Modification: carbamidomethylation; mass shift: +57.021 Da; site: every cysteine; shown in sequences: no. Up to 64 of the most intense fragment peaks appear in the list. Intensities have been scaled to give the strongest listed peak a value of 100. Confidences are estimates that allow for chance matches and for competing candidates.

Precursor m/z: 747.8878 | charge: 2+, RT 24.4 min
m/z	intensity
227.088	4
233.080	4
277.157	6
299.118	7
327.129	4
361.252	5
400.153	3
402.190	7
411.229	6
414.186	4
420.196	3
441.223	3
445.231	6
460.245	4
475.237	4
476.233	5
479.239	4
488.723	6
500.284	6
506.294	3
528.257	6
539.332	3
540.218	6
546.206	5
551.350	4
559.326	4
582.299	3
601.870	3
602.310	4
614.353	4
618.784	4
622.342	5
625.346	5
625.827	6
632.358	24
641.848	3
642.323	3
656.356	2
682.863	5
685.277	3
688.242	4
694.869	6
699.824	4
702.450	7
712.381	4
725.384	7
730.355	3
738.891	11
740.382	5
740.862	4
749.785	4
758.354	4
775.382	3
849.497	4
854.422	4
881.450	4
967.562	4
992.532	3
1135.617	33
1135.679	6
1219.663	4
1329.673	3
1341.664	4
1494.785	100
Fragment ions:
361.252: y3
725.384: y6
854.422: y7
1135.617: y10
632.358: y11++
712.381: y12++
528.257: b5
506.294: y4-H2O
738.891: prec-H2O++
411.229: internal PALE
Top candidate: ACKPALESNYITK
How sure: secure
Elemental formula: C65H107N17O21S
Precursor mass error: +4.2 ppm
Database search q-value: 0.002
Residues whose order the peaks leave open: P4-A5, S8-Y10, I11-K13

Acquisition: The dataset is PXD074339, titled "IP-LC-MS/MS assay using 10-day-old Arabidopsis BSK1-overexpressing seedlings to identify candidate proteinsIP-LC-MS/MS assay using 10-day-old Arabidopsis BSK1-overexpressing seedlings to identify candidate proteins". The origin of the sample is Arabidopsis thaliana. Conditions of this sample: material: seedlings; time: 10 days; extract: anti-GFP immunoprecipitation. Protein digestion was performed with trypsin. For these measurements the instrument was timsTOF Pro and fragmentation was done by CID.